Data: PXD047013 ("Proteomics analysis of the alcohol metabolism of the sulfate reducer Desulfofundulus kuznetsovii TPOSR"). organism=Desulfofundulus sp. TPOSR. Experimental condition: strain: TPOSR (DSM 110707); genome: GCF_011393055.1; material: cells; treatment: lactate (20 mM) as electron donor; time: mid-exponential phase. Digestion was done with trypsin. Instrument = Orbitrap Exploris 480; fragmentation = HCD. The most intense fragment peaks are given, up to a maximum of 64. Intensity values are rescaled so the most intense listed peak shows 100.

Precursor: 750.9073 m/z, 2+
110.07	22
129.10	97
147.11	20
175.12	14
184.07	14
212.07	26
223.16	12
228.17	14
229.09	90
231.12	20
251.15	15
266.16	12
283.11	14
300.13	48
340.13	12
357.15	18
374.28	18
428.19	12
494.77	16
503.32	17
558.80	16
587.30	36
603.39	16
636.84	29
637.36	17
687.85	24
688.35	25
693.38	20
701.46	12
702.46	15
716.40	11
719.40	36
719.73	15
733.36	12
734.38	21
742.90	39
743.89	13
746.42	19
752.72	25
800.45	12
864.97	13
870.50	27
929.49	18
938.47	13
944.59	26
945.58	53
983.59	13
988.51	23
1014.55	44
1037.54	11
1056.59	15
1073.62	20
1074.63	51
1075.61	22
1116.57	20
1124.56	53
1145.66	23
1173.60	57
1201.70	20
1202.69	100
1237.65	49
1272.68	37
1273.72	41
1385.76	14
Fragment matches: 147.11 [y1] | 374.28 [y3] | 503.32 [y4] | 701.46 [y6] | 944.59 [y9] | 1073.62 [y10] | 1201.70 [y12] | 229.09 [b2] | 300.13 [b3] | 357.15 [b4] | 428.19 [b5] | 129.10 [y1-H2O] | 228.17 [y2-H2O] | 1056.59 [y10-NH3] | 212.07 [b2-NH3] | 283.11 [b3-NH3] | 340.13 [b4-NH3]
Best match: NNAGAEGSVVVEKVK
Confidence: confident
Alternative assignments: none
Mods: none
Chemical formula: C63H109N19O23
Monoisotopic mass: 1499.7944 Da
Precursor mass error: +3.8 ppm
Explained intensity: 28%
Measured neutral mass: 1499.800 Da
Order not shown by the fragments: G7-V9, K13-V14